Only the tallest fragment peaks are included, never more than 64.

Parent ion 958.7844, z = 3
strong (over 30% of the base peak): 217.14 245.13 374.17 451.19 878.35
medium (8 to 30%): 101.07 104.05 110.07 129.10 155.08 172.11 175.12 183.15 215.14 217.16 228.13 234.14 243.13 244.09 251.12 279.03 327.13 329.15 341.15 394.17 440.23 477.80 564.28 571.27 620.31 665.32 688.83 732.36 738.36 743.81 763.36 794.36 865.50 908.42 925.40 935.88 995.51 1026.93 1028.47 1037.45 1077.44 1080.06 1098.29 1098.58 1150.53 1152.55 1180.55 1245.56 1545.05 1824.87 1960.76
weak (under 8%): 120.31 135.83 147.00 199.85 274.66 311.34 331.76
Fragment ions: 101.07 = immonium Q, 104.05 = immonium M, 110.07 = immonium H, 129.10 = y1-H2O, 215.14 = int. TI, 217.14 = a2, 228.13 = int. VQ, 234.14 = y2, 243.13 = int. IE, 244.09 = int. EN, 245.13 = b2, 329.15 = int. EAQ, 374.17 = b3, 394.17 = y3, 451.19 = y4, 564.28 = y5, 665.32 = y6, 738.36 = b6, 763.36 = b12++, 794.36 = y7, 908.42 = y8, 1037.45 = y9, 1150.53 = y10
Possible sequences:
1. MIEVQHKQC(+57.02)LEEAQLENETIGC(+57.02)SK | confident, 99%
Formula: C118H196N34O43S3; Calculated monoisotopic mass: 2873.3358 Da; Mass error: -1.5 ppm; Intensity explained: 54%; Bonds covered: 13 of 23; Order not shown by the fragments: M1-I2, V4-H6, K7-E12, A13-Q14, S23-K24

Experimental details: Experimental condition: run type: standard. Fragmentation: HCD. The sample consists of synthetic peptides.